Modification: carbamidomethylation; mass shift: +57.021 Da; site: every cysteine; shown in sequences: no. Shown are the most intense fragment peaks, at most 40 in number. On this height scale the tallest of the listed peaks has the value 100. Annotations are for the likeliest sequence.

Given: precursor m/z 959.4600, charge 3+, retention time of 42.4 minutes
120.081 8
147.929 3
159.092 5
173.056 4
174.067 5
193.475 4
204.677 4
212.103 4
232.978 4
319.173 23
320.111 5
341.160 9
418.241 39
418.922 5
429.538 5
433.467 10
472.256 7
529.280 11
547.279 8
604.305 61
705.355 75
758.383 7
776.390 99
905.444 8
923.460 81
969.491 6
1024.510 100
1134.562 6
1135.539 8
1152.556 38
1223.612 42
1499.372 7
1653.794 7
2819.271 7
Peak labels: [(120.081, "imm. F"), (159.092, "imm. W"), (173.056, "internal N(+0.98)G"), (212.103, "internal NP"), (319.173, "y_3"), (341.160, "internal GPW"), (418.241, "y_4"), (529.280, "y_5-18"), (547.279, "y_5"), (604.305, "y_6"), (705.355, "y_7"), (758.383, "y_8-18"), (776.390, "y_8"), (905.444, "y_9-18"), (923.460, "y_9"), (1024.510, "y_10"), (1134.562, "y_11-18"), (1135.539, "y_11-17"), (1152.556, "y_11"), (1223.612, "y_12"), (1653.794, "b_14")]
Candidates, best first:
1) CNPN(+0.98)GVGPWKLRCLAQTFATGEVSGR (uncertain)
2) CN(+0.98)PNGVGPWKLRCLAQTFATGEVSGR (outside chance)
3) CNPNGVGPWKLRCLAQTFATGEVSGR with an M+1 precursor (outside chance)
Source protein: Phenylethanolamine N-methyltransferase (PNMT, P11086)
Position in protein: 48-73
Organism: Homo sapiens

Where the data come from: The sample derives from Homo sapiens. These are HCD spectra.